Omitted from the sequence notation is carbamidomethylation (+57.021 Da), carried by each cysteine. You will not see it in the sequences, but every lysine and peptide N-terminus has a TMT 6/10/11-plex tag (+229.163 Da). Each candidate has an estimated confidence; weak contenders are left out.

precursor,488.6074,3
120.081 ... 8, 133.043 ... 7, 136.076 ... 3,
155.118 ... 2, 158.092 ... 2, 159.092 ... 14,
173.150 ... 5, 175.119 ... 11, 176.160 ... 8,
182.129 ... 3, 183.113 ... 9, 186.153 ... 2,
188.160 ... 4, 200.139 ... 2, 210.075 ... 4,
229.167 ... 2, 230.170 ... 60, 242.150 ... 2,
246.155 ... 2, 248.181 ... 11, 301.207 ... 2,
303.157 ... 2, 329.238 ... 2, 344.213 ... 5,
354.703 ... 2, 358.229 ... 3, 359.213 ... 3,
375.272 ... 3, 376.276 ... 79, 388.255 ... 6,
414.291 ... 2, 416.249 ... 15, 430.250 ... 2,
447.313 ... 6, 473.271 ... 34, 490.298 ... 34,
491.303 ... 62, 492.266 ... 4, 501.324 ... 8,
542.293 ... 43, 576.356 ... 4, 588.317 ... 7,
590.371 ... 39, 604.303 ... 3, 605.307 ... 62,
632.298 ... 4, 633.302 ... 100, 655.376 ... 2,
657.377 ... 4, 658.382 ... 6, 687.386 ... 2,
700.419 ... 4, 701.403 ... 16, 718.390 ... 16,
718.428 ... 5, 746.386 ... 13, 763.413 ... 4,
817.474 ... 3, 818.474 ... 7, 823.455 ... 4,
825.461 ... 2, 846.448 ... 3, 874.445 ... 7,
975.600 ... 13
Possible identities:
1) WGCIQVDK [0.99]
Modifications: only the fixed ones; Molecular formula: C60[13C]8H108N14[15N]2O17S; Theoretical neutral mass: 1462.8008 Da; Mass error: -0.3 ppm; Matched intensity: 67%; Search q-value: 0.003; Precursor neutral mass: 1462.800 Da
Labelled peaks:
120.081 ... 8 = n/a, 133.043 ... 7 = imm(C(cam)), 136.076 ... 3 = n/a,
155.118 ... 2 = n/a, 158.092 ... 2 = n/a, 159.092 ... 14 = imm(W),
173.150 ... 5 = n/a, 175.119 ... 11 = n/a, 176.160 ... 8 = n/a,
182.129 ... 3 = n/a, 183.113 ... 9 = n/a, 186.153 ... 2 = n/a,
188.160 ... 4 = n/a, 200.139 ... 2 = n/a, 210.075 ... 4 = n/a,
229.167 ... 2 = n/a, 230.170 ... 60 = cleaved tag, 242.150 ... 2 = internal IQ,
246.155 ... 2 = y2(2+), 248.181 ... 11 = n/a, 301.207 ... 2 = n/a,
303.157 ... 2 = n/a, 329.238 ... 2 = n/a, 344.213 ... 5 = n/a,
354.703 ... 2 = n/a, 358.229 ... 3 = n/a, 359.213 ... 3 = n/a,
375.272 ... 3 = n/a, 376.276 ... 79 = y1, 388.255 ... 6 = a1,
414.291 ... 2 = n/a, 416.249 ... 15 = b1, 430.250 ... 2 = n/a,
447.313 ... 6 = n/a, 473.271 ... 34 = b2, 490.298 ... 34 = n/a,
491.303 ... 62 = y2, 492.266 ... 4 = n/a, 501.324 ... 8 = n/a,
542.293 ... 43 = n/a, 576.356 ... 4 = n/a, 588.317 ... 7 = n/a,
590.371 ... 39 = y3, 604.303 ... 3 = n/a, 605.307 ... 62 = a3,
632.298 ... 4 = n/a, 633.302 ... 100 = b3, 655.376 ... 2 = n/a,
657.377 ... 4 = n/a, 658.382 ... 6 = n/a, 687.386 ... 2 = n/a,
700.419 ... 4 = y4-H2O, 701.403 ... 16 = y4-NH3, 718.390 ... 16 = a4,
718.428 ... 5 = y4, 746.386 ... 13 = b4, 763.413 ... 4 = n/a,
817.474 ... 3 = n/a, 818.474 ... 7 = n/a, 823.455 ... 4 = n/a,
825.461 ... 2 = n/a, 846.448 ... 3 = a5, 874.445 ... 7 = b5,
975.600 ... 13 = n/a

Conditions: Conditions of this sample: organism: Eulimnogammarus cyaneus; material: whole body; mixed conditions: heat shock (24.6 °C, 24 h), control 6 °C before and after exposition, pooled reference. The sample was digested using trypsin. Measurements were performed with Q Exactive as the instrument. Note that fragments of known charge are reported as if singly charged.